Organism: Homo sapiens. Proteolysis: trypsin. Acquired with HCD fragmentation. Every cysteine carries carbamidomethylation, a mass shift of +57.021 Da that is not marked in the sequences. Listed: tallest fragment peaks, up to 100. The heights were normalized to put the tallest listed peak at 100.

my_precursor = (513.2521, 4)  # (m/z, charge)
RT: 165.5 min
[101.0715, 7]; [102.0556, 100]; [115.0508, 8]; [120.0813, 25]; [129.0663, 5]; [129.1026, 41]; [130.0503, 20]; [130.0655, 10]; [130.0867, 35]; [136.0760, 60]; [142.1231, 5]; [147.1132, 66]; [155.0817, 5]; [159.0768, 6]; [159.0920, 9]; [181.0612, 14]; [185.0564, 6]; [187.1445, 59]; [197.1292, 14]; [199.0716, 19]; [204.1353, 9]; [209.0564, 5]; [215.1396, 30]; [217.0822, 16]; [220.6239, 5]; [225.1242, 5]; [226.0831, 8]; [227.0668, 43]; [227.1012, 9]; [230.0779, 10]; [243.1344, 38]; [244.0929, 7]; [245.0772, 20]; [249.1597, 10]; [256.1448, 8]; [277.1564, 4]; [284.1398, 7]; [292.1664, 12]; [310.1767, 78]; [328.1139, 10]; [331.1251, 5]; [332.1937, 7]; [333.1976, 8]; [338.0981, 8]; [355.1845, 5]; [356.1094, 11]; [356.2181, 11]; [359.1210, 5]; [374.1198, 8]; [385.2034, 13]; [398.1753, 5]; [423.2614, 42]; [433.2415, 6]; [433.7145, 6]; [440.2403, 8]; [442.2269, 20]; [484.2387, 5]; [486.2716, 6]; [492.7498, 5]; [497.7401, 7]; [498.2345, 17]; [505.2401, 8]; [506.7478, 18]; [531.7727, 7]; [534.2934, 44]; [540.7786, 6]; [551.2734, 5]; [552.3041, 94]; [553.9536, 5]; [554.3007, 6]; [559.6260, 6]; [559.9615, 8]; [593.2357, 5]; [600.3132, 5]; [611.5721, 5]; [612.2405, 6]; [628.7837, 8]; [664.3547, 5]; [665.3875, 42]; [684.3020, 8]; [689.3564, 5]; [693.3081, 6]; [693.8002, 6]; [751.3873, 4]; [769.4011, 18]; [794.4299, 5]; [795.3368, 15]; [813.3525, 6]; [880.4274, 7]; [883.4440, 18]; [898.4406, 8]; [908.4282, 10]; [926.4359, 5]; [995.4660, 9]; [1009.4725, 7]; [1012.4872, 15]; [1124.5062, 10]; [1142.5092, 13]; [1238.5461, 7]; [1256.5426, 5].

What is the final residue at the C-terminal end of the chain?
The residue is lysine (K).

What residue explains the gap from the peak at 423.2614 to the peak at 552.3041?
The match is glutamate (E): gap 129.0427, residue mass 129.0426.

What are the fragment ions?
102.0556 a1; 129.1026 y1-H2O; 130.0867 y1-NH3; 136.0760 imm. Y; 147.1132 y1; 159.0920 imm. W; 187.1445 IT-CO internal; 197.1292 IT-H2O internal; 215.1396 IT internal; 217.0822 a2; 225.1242 EL-H2O internal; 226.0831 NE-H2O internal; 227.0668 b2-H2O; 227.1012 EP internal; 230.0779 DN internal; 243.1344 EL internal; 244.0929 NE internal; 245.0772 b2; 249.1597 LY-CO internal; 256.1448 PW-CO internal; 277.1564 LY internal; 284.1398 PW internal; 292.1664 y2-H2O; 310.1767 y2; 331.1251 TDN internal; 333.1976 y5 2+; 356.1094 b3-H2O; 356.2181 LEL internal; 359.1210 DNE internal; 374.1198 b3; 398.1753 b6-H2O 2+; 423.2614 y3; 440.2403 PWR internal; 505.2401 b8-H2O 2+; 534.2934 y4-H2O; 552.3041 y4; 559.6260 y13 3+; 559.9615 y13 3+ iso1; 628.7837 b10 2+; 665.3875 y5; 684.3020 b11-H2O 2+; 693.3081 b11 2+; 769.4011 PWRITD internal; 794.4299 y6; 795.3368 b6-H2O; 813.3525 b6; 898.4406 a7; 908.4282 b7-H2O; 926.4359 b7; 1009.4725 b8-H2O; 1124.5062 b9-H2O; 1142.5092 b9; 1238.5461 b10-H2O

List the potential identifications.
EDEPWRITDNELELYK [confident, 99%]

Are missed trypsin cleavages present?
1, after R6.

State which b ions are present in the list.
b2, b3, b6, b7, b9, b10 and b11.